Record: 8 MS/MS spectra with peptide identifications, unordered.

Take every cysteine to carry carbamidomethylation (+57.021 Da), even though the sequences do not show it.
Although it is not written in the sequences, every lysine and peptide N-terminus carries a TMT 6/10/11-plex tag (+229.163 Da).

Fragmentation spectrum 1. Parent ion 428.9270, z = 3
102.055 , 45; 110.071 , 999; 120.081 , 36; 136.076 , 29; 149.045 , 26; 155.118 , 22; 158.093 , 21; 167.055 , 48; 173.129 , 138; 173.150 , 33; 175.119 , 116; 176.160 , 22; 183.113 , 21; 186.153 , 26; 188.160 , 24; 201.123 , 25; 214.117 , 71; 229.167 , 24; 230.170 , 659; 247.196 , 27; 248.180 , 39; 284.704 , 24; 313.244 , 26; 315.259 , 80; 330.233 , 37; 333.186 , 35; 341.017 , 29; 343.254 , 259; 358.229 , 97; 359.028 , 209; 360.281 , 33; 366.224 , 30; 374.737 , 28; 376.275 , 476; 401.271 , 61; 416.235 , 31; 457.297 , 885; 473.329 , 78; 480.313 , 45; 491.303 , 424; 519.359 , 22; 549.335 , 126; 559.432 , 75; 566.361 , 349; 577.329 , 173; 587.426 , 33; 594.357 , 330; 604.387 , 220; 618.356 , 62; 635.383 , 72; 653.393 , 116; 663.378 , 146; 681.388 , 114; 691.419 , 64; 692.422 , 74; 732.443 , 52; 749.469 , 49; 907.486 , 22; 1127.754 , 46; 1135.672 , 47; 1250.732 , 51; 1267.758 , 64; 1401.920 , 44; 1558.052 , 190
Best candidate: LNHSLDK 99%
What each peak is:
110.071  imm. H
173.129  internal-SL-CO
183.113  internal-SL-H2O
201.123  internal-SL
230.170  intact tag
315.259  a1
343.254  b1
376.275  y1
457.297  b2
491.303  y2
566.361  a3
577.329  b3-NH3
594.357  b3
604.387  y3
653.393  a4
663.378  b4-H2O
681.388  b4
691.419  y4

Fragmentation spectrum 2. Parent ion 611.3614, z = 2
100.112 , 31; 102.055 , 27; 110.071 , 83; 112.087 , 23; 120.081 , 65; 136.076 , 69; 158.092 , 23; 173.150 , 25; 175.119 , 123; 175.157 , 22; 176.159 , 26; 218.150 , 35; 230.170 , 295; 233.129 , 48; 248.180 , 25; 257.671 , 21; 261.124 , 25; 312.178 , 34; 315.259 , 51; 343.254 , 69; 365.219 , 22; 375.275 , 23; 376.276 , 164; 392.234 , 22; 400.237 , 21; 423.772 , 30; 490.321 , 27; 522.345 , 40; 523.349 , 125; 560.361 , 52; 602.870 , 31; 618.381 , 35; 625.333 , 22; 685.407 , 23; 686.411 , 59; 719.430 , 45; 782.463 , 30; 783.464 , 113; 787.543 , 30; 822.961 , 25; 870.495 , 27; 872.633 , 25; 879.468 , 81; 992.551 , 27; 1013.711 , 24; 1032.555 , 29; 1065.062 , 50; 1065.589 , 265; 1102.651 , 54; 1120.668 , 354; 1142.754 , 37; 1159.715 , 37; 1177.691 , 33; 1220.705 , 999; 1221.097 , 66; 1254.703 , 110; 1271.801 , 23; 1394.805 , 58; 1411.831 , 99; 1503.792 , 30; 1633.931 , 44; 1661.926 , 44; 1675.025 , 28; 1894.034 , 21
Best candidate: IFQTLNRT 90%
What each peak is:
102.055  y1-H2O
112.087  imm. R-NH3
120.081  imm. F
230.170  intact tag
315.259  a1
343.254  b1
490.321  b2
618.381  b3
719.430  b4
879.468  y7
1102.651  b7

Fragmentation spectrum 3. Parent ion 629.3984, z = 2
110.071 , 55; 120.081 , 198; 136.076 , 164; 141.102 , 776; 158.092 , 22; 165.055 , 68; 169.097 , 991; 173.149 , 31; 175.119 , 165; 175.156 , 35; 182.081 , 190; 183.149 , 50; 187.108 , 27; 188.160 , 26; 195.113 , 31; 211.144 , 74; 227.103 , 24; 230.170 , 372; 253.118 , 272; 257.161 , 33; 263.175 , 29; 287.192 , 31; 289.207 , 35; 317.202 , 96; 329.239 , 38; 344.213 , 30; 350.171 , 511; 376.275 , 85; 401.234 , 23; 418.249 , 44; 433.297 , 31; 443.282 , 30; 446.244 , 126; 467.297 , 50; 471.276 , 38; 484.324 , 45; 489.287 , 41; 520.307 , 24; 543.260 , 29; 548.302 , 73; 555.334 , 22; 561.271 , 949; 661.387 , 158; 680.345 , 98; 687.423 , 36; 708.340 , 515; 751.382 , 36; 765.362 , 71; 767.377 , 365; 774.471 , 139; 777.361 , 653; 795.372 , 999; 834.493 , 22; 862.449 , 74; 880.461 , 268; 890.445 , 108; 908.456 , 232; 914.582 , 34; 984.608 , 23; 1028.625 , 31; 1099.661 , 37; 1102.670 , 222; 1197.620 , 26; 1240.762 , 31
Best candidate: NGFLLPLVR 90%
What each peak is:
120.081  imm. F
158.092  y1-NH3
175.119  y1
230.170  intact tag
257.161  y2-NH3
344.213  b1
401.234  b2
467.297  y4-NH3
484.324  y4
520.307  a3
548.302  b3
661.387  b4
774.471  b5
914.582  y8
984.608  b7

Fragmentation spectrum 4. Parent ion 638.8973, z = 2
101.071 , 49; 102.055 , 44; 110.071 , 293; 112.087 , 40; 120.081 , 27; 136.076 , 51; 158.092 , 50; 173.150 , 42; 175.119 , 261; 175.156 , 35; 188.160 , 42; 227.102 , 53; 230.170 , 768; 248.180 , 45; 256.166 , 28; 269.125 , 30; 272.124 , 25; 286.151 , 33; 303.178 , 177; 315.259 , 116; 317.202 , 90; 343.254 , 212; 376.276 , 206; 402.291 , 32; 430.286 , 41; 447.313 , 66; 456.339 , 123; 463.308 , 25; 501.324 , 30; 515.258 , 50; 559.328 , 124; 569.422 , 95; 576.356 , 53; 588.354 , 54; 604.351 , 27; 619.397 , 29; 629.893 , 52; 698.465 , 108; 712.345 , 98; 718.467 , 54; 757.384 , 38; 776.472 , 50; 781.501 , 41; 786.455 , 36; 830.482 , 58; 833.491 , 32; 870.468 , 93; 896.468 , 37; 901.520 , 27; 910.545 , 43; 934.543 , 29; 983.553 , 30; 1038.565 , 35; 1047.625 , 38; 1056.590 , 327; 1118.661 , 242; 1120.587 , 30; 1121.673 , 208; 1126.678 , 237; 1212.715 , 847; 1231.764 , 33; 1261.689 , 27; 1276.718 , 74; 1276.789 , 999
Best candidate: SLASIEAK 90%
What each peak is:
102.055  imm. E
230.170  intact tag
317.202  b1
376.276  y1
402.291  a2
430.286  b2
447.313  y2
501.324  b3
559.328  y3-NH3
576.356  y3
588.354  b4
629.893  prec-H2O 2+
776.472  y5
830.482  b6
901.520  b7
1276.789  prec

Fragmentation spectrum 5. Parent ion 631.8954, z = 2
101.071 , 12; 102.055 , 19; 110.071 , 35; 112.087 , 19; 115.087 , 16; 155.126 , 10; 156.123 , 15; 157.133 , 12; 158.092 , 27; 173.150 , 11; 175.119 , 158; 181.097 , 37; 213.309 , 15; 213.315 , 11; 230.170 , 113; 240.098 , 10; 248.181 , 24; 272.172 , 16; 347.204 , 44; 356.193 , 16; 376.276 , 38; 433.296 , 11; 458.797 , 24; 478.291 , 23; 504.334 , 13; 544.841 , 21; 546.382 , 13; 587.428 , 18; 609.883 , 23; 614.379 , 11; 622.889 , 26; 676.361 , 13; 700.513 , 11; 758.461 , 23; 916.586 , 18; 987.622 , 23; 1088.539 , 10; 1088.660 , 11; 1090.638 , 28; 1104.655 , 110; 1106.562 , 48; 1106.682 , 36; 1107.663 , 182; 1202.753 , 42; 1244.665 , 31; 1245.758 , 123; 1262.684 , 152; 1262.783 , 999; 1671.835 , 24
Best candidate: KLSEATR 90%
What each peak is:
102.055  imm. E
112.087  imm. R-NH3
158.092  y1-NH3
175.119  y1
230.170  intact tag
347.204  y3
458.797  b4 2+
544.841  b6 2+
587.428  b1
622.889  prec-H2O 2+
676.361  y6
700.513  b2
916.586  b4
987.622  b5
1262.783  prec

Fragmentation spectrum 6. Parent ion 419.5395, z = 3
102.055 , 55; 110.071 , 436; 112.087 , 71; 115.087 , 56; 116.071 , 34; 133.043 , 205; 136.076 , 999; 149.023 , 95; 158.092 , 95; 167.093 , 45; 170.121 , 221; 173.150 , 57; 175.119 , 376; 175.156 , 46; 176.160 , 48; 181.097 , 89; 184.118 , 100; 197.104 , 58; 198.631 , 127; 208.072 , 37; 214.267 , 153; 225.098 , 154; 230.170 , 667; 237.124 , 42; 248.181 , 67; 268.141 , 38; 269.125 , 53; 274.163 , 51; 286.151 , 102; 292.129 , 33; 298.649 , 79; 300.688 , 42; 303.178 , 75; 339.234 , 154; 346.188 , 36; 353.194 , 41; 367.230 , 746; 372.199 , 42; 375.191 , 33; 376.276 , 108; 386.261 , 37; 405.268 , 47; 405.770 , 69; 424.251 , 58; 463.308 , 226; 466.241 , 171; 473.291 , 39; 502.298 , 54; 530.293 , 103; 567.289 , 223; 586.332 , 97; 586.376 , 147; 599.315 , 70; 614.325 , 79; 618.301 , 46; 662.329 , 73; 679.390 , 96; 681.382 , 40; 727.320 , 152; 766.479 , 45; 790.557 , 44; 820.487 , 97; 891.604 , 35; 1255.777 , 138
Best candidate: HYCTYQR 99%
What each peak is:
110.071  imm. H
112.087  imm. R-NH3
133.043  imm. C(cam)
136.076  imm. Y
158.092  y1-NH3
175.119  y1
184.118  b1 2+
230.170  intact tag
286.151  y2-NH3
292.129  internal-YQ
303.178  y2
339.234  a1
367.230  b1
466.241  y3
502.298  a2
530.293  b2
567.289  y4
662.329  a3
727.320  y5

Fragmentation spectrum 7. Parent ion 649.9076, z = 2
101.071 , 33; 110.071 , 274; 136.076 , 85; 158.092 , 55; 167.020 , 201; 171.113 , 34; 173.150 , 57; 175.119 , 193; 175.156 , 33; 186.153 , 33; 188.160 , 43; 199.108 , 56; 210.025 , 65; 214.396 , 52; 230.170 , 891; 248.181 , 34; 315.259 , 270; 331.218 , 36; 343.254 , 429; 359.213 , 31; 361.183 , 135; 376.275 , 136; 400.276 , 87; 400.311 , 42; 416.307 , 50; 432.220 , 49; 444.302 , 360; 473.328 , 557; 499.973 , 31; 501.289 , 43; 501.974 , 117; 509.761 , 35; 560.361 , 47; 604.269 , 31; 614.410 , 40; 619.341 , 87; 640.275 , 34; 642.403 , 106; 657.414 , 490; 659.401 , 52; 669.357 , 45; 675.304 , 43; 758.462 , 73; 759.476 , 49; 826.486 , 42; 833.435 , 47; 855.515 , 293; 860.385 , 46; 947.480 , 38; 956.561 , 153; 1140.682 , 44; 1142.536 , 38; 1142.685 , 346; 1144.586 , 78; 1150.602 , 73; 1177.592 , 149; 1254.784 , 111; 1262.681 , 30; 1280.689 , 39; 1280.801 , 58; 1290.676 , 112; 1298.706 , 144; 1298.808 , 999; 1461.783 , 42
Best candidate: ITPTPSPK 99%
What each peak is:
230.170  intact tag
315.259  a1
343.254  b1
376.275  y1
416.307  a2
444.302  b2
473.328  y2
560.361  y3
614.410  a4
642.403  b4
657.414  y4
758.462  y5
826.486  b6
855.515  y6
956.561  y7
1298.808  prec

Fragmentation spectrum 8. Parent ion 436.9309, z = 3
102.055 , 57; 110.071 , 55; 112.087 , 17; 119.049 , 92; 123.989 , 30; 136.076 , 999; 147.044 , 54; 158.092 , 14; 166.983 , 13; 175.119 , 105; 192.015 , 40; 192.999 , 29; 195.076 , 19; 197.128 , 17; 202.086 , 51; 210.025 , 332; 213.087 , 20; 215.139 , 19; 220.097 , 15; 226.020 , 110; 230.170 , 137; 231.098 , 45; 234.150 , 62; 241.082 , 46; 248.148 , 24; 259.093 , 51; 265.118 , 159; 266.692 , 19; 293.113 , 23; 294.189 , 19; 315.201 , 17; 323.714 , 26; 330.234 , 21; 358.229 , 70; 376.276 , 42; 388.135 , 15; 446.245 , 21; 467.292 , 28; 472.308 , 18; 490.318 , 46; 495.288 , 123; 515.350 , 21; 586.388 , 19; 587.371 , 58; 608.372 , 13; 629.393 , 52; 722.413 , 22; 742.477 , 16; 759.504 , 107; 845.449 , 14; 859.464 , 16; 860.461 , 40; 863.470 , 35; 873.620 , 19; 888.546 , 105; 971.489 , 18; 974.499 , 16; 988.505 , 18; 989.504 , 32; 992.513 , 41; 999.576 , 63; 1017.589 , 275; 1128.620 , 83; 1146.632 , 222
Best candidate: QHINPNK 90%
What each peak is:
110.071  imm. H
230.170  intact tag
248.148  b2 2+
294.189  y3 2+
330.234  a1
358.229  b1
376.276  y1
467.292  a2
472.308  y2-H2O
490.318  y2
495.288  b2
587.371  y3
608.372  b3
722.413  b4

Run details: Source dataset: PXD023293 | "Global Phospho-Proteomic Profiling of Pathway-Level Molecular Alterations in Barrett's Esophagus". Species: Homo sapiens. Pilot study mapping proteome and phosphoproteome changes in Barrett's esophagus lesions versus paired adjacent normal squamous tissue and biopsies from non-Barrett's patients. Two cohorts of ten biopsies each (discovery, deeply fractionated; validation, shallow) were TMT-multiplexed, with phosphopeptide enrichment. The protease used was trypsin. Acquisition was done on Q Exactive HF-X. Processing: isotope clusters collapsed and converted to charge 1; other peaks left as measured.